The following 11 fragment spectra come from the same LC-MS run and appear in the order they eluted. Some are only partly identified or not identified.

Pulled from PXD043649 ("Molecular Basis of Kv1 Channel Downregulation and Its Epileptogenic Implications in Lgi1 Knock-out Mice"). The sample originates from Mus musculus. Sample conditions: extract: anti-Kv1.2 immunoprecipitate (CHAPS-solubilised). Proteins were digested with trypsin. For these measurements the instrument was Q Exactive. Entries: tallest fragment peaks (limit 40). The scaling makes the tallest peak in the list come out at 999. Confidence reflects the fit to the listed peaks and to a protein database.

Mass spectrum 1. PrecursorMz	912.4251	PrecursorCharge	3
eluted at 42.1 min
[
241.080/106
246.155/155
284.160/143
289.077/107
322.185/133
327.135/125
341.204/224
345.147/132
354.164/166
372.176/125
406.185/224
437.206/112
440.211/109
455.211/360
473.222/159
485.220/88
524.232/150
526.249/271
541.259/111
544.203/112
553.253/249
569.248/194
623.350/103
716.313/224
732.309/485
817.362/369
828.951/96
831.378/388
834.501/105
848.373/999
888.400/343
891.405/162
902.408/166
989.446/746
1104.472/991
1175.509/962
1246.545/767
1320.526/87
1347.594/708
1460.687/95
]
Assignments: y2 +AR 246.155; y3 +C(cam) 406.185; y4 +Y 569.248; y5 +Y 732.309; y6 +V 831.378; y7 +A 902.408; y8 +S 989.446; y9 +D 1104.472
Match: SSSTAYM(ox)QLKSLTSEDSAVYYC(cam)AR as its M+1 isotope
How sure: 0.90
Lower-ranked matches: -
Explained intensity: 30% | Precursor neutral mass: 2734.253 Da (M+1 peak)

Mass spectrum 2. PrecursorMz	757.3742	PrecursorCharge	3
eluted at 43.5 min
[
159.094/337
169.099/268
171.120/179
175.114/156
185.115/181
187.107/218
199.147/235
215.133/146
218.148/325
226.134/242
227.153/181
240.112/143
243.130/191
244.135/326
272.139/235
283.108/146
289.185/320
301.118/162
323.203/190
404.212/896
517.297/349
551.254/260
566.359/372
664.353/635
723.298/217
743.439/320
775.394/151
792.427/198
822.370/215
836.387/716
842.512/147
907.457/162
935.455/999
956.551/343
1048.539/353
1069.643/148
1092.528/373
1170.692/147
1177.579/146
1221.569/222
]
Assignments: b5 551.254; b7 +ID(cam) 836.387; b8 +V 935.455; b9 +L 1048.539; b10 +E 1177.579; a8 907.457
Match: LGEHNID(cam)VLEGGEQFIDAEK
How sure: 0.35
Lower-ranked matches: -
Precursor neutral mass: 2269.101 Da

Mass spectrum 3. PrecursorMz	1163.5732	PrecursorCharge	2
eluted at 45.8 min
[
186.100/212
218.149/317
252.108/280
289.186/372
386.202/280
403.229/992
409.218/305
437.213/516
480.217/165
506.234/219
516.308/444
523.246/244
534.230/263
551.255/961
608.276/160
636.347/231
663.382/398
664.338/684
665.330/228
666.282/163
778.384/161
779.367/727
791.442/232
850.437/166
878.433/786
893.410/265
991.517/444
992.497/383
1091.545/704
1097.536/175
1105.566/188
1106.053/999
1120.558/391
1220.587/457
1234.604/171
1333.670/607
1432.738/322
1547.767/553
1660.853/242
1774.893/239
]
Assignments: b4 437.213; b5 +N 551.255; b6 +I 664.338; b7 +D 779.367; b8 +V 878.433; b9 +L 991.517; b10 +E 1120.558; b12 +GG 1234.604; b5-NH3 534.230; a4 409.218; a6 636.347; a8 850.437; int(HNID) 480.217
Match: LGEHNIDVLEGGEQFIDAEKI
How sure: 0.90
Lower-ranked matches: -
Precursor error: -7.3 ppm | Explained intensity: 37% | Precursor neutral mass: 2325.132 Da

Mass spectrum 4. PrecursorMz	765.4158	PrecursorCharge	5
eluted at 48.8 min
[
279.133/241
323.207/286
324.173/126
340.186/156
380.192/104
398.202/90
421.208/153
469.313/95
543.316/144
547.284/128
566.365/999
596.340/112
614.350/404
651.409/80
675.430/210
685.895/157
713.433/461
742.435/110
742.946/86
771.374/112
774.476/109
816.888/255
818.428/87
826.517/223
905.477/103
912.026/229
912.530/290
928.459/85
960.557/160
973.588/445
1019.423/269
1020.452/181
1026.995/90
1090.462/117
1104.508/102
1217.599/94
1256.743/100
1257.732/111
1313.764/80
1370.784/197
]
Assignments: y4 469.313; y5 +P 566.365; y6 +F 713.433; y7 +I 826.517; y8 +F 973.588; y11 +PSV 1256.743; y12 +G 1313.764; y13 +G 1370.784; y13^2 685.895; y14^2 +L 742.435; b23^3 818.428; b11-H2O 1257.732; int(PKP) 323.207; int(IEP) 340.186
Match: RIEPRIPKPSTPPGSSC(cam)PPGN(deam)ILGGPSVFIFPPKPK
How sure: 0.55
Lower-ranked matches: RIEPRIPKPSTPPGSSC(cam)PPGNILGGPSVFIFPPKPK as its M+1 isotope, 0.35
A deamidated peptide is hard to tell from a heavier isotope of the unmodified one.
Precursor neutral mass: 3822.043 Da

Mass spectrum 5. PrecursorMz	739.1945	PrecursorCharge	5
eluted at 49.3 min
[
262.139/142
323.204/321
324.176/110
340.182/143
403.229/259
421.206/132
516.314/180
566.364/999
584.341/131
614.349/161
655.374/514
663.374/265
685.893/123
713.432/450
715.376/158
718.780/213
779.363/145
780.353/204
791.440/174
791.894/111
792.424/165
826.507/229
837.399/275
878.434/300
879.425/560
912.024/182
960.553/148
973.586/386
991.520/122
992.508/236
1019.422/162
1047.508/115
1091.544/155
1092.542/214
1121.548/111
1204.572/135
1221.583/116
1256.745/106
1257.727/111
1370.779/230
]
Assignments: -
Match: unassigned
Precursor neutral mass: 3690.936 Da

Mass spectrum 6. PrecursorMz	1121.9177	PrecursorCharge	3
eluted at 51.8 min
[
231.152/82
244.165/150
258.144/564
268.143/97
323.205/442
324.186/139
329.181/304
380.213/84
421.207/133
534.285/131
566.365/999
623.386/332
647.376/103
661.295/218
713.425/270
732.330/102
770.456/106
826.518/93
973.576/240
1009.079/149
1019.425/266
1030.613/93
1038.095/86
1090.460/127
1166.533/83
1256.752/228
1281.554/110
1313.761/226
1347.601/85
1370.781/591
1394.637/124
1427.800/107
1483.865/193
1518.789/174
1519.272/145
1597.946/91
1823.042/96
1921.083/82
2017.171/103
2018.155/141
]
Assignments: y2 +PK 244.165; y5 +PPK 566.365; y7 +IF 826.518; y8 +F 973.576; y12 1313.761; y13 +G 1370.781; y14 +L 1483.865; y17 +PEL 1823.042; y19^2 +PP 1009.079; b2 +(cam)-TV 258.144; b3 +A 329.181; b12 1347.601; int(PPK) 323.205; int(PPPE) 421.207; int(PPPELL) 647.376; int(PSTC(cam)SK) 661.295
Match: (cam)-TVAPSTC(cam)SKPTC(cam)PPPELLGGPSVFIFPPKPK
How sure: 0.35
Lower-ranked matches: -
Precursor neutral mass: 3362.731 Da

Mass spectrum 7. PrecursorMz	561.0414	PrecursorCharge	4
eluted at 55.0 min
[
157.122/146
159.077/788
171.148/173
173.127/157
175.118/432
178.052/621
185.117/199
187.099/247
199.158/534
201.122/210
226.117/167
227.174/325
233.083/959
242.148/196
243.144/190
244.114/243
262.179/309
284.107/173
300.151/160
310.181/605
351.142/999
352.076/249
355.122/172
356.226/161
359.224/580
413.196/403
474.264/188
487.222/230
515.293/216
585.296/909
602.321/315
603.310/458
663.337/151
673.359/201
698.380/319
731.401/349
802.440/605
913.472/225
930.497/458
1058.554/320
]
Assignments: y1 +R 175.118; y4 +DLA 474.264; y5 +E 603.310; y6 +K 731.401; y7 +A 802.440; y8 +Q 930.497; y9 +Q 1058.554; b2 +NK 243.144; b3 +L 356.226; b5 +ND 585.296; b6 +L 698.380; y8-NH3 913.472; b2-NH3 226.117
Match: NKLNDLED(cam)ALQQAKEDLAR
How sure: 0.40
Lower-ranked matches: NKLNDLE(cam)DALQQAKEDLAR, 0.35
The doubt is over which residue is modified.
Precursor neutral mass: 2240.136 Da

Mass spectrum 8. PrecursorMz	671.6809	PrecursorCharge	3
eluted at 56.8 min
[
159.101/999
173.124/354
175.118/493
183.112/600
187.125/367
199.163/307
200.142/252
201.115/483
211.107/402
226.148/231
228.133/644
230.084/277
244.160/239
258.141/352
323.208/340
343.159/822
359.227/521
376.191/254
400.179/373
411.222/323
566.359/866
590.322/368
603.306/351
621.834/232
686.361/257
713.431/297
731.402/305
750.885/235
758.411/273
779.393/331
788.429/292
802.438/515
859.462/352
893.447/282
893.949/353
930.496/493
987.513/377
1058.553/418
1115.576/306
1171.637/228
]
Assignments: y1 +R 175.118; y5 603.306; y6 +K 731.402; y7 +A 802.438; y8 +Q 930.496; y9 +Q 1058.553; y10 +L 1171.637; y11^2 +A 621.834; y12^2 +E 686.361; y13^2 +E(cam) 779.393; y15^2 +DL 893.447; b2 +LN 228.133; b3 +D 343.159; b2-NH3 211.107; y15^2 isotope 893.949
Match: LNDLE(cam)EALQQAKEDLAR
How sure: 0.45
Lower-ranked matches: LND(cam)LEEALQQAKEDLAR, 0.25
The doubt is over which residue is modified.
Precursor neutral mass: 2012.021 Da

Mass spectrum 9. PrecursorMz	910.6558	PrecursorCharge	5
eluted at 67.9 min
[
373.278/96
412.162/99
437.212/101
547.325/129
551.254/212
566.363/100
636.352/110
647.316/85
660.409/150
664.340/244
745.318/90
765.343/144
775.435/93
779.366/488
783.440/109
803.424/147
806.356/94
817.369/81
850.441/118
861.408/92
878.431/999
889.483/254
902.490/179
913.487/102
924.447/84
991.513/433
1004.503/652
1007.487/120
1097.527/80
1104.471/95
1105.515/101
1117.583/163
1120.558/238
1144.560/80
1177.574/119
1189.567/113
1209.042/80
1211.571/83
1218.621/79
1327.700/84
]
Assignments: y3 +LIK 373.278; b4 437.212; b5 +N 551.254; b6 +I 664.340; b7 +D 779.366; b8 +V 878.431; b9 +L 991.513; b10 +E 1120.558; b11 +G 1177.574; b6-NH3 647.316; b8-NH3 861.408; a8 850.441
Match: LGEHNIDVLEGNEQFINAAK(cm)IITHPNFNGNTLDNDIM(ox)LIK
How sure: 0.25
Lower-ranked matches: -
Precursor neutral mass: 4548.243 Da

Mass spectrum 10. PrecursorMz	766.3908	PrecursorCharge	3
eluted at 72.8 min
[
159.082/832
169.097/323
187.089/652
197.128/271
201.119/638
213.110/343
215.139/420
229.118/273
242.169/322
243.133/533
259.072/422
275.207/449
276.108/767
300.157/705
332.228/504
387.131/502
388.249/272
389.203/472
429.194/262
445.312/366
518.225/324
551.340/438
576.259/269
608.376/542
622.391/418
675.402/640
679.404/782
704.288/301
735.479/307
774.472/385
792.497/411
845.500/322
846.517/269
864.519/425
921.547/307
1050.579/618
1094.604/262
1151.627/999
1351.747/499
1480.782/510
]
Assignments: y2 +K(cam)K 332.228; y3 +L 445.312; y4 +Y 608.376; y5 +A 679.404; y6 +L 792.497; y7 +E 921.547; y8 +E 1050.579; y9 +T 1151.627; y11 +SL 1351.747; y12 +E 1480.782; b3 +ADL 300.157; b4 +E 429.194; b6 +M(ox)Q 704.288; int(LEM(ox)Q) 518.225
Match: ADLEM(ox)QIESLTEELAYLK(cam)K
How sure: 0.60
Lower-ranked matches: ADLEM(ox)QIESLTEELAYLKK(cam), 0.05
The doubt is over which residue is modified.
Precursor neutral mass: 2296.151 Da

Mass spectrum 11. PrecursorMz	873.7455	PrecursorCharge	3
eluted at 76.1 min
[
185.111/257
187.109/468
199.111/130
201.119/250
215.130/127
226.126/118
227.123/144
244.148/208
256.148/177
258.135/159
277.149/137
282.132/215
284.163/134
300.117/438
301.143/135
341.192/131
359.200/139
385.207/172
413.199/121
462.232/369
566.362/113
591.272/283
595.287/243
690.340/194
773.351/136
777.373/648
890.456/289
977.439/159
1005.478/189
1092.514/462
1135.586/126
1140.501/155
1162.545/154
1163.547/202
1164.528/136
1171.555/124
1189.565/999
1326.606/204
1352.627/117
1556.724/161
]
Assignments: -
Match: unassigned
Precursor neutral mass: 2618.215 Da